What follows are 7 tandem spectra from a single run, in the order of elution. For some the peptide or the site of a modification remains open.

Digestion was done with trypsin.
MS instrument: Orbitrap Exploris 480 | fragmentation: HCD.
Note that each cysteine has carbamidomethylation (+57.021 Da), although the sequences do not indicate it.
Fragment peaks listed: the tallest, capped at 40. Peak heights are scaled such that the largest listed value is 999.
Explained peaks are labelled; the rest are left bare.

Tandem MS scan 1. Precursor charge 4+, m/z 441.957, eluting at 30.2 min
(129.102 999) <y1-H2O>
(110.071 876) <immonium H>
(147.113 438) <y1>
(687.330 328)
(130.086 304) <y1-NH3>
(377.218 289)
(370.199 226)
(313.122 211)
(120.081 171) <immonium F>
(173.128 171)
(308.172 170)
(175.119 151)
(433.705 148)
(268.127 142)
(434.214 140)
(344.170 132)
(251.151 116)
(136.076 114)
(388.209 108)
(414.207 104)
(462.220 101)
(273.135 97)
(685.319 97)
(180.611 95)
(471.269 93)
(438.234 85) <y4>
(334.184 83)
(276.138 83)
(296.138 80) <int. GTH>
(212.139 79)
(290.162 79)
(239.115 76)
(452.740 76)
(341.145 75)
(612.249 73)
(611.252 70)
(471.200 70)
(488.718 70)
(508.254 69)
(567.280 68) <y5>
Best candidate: NNIHTHEGGTHESGFK (confidence 60%)

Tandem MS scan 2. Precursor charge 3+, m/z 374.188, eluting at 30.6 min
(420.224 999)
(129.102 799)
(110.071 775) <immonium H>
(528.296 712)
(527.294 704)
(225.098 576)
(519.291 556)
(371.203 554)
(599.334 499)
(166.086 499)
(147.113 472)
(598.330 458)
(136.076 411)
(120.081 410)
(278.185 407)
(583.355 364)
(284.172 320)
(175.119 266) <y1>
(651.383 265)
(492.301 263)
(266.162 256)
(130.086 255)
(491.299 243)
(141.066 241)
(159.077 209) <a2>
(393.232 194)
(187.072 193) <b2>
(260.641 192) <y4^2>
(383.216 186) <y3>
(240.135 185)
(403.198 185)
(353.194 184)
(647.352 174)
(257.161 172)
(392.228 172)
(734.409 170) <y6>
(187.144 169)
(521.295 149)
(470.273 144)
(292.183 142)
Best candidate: ADAETLHAHR (confidence 65%)

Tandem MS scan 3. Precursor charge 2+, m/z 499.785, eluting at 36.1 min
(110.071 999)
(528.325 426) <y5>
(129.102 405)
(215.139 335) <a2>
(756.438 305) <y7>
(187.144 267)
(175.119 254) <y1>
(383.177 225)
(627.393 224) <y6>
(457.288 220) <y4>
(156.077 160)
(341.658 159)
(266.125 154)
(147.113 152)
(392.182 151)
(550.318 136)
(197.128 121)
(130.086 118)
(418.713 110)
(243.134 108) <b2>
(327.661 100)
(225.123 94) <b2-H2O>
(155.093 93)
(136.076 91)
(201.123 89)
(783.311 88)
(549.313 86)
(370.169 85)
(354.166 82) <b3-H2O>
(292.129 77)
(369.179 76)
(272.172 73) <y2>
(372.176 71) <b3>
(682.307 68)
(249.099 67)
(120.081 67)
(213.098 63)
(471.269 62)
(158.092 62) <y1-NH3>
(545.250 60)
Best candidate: EIEVAGKPR (confidence 99%)

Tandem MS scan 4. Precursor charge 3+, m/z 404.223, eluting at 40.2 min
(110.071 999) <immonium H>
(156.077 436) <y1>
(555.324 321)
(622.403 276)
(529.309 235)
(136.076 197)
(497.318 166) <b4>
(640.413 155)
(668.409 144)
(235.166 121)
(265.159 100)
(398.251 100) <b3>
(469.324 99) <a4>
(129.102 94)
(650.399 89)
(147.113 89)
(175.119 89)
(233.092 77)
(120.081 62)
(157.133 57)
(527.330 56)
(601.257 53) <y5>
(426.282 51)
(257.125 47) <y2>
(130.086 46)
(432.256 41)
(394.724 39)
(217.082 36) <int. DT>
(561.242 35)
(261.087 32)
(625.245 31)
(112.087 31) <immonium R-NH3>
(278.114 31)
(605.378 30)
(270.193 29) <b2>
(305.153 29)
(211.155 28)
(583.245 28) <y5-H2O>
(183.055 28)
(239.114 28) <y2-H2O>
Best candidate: LRQVIDTQTH (confidence 99%)

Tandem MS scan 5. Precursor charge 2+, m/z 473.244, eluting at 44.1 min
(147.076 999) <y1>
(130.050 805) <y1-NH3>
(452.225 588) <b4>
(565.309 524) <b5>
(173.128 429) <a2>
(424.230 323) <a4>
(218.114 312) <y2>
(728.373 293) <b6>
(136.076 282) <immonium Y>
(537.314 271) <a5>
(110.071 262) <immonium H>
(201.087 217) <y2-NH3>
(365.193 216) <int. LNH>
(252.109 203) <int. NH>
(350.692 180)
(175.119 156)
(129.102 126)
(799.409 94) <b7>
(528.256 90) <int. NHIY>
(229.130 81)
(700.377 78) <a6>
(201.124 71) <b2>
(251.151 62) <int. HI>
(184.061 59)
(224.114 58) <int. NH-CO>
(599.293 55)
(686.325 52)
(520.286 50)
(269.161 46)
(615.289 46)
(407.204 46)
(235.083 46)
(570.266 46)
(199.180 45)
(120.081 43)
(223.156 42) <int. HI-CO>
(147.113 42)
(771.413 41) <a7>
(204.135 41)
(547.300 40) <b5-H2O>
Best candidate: SLNHIYAQ (confidence 98%)

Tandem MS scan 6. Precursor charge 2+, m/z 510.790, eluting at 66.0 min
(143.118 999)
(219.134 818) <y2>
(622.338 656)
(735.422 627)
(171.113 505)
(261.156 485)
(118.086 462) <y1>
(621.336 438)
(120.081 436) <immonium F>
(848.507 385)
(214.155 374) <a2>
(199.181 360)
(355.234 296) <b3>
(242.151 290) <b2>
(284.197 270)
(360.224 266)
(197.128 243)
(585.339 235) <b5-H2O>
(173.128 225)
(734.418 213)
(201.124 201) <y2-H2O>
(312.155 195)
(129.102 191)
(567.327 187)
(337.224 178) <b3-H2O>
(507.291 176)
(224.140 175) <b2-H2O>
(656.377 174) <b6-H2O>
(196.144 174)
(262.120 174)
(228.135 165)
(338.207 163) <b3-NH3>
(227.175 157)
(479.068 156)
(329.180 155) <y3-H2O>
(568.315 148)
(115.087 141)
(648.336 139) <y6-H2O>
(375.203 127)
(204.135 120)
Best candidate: QLIFTAQTV (confidence 99%)

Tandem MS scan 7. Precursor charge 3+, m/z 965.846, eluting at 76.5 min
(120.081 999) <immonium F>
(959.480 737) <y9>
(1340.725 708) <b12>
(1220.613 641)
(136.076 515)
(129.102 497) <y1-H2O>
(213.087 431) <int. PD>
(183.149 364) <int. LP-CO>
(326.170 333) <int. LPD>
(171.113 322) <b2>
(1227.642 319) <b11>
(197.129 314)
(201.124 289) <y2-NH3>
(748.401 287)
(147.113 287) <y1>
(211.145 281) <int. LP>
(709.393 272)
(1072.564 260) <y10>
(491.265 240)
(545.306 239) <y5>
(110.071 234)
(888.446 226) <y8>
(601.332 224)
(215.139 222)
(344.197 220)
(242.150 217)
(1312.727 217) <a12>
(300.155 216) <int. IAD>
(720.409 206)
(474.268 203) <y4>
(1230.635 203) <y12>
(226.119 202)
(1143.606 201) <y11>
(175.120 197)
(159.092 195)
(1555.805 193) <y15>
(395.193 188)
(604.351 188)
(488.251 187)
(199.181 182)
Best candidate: VALPLREEN(+0.98)GFLPDLSAIADEVAQQAK (confidence 80%)